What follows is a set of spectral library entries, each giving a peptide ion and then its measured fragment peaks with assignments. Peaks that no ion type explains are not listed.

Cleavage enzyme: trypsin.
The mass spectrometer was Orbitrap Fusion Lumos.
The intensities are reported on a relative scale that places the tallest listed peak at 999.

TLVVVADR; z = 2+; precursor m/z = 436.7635
143.118=58 internal-VA-CO
171.113=13 internal-VA
171.149=119 internal-VV-CO
175.119=289 y1
187.144=965 a2
199.144=114 internal-VV
215.139=469 b2
273.119=67 y2-NH3
286.140=15 internal-VAD
290.146=18 y2
298.213=26 internal-VVV
314.207=64 b3
344.156=101 y3-NH3
361.182=110 y3
443.224=47 y4-NH3
460.253=393 y4
541.313=14 y5-H2O
542.293=20 y5-NH3
559.318=707 y5
641.360=14 y6-NH3
658.386=999 y6
771.467=30 y7
ID confidence: firm, 99%

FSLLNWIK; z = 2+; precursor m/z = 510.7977
120.081=999 imm. F
129.102=25 y1-H2O
130.086=39 y1-NH3
147.113=81 y1
159.092=84 imm. W
173.129=52 internal-SL-CO
199.181=46 internal-LL-CO
201.124=35 internal-SL
207.113=389 a2
217.097=64 b2-H2O
227.175=43 internal-LL
228.135=76 internal-LN
235.108=179 b2
260.197=98 y2
272.176=43 internal-WI-CO
273.135=75 internal-NW-CO
300.171=15 internal-WI
301.130=111 internal-NW
314.208=20 internal-SLL
330.181=92 b3-H2O
341.219=127 internal-LLN
348.193=15 b3
414.215=239 internal-LNW
428.251=56 internal-SLLN
446.277=162 y3
527.298=118 internal-LLNW
543.293=66 y4-NH3
560.320=277 y4
656.381=27 y5-NH3
673.404=470 y5
786.487=459 y6
855.508=29 y7-H2O
856.497=34 y7-NH3
873.520=576 y7
ID confidence: firm, 99%

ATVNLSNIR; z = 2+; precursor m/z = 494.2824
145.097=107 a2
155.081=71 b2-H2O
173.092=127 b2
173.128=97 internal-TV-CO
175.119=115 y1
183.112=35 internal-TV-H2O
200.139=48 internal-NL-CO
201.123=47 internal-TV
214.118=75 internal-VN
228.134=43 internal-NL
254.149=96 b3-H2O
271.176=23 y2-NH3
288.203=45 y2
315.166=40 internal-TVN
385.218=26 y3-NH3
402.246=61 y3
472.247=27 y4-NH3
489.277=420 y4
569.293=26 b6-NH3
602.363=388 y5
698.391=24 y6-H2O
699.379=160 y6-NH3
716.404=999 y6
798.445=57 y7-NH3
815.472=410 y7
ID confidence: firm, 99%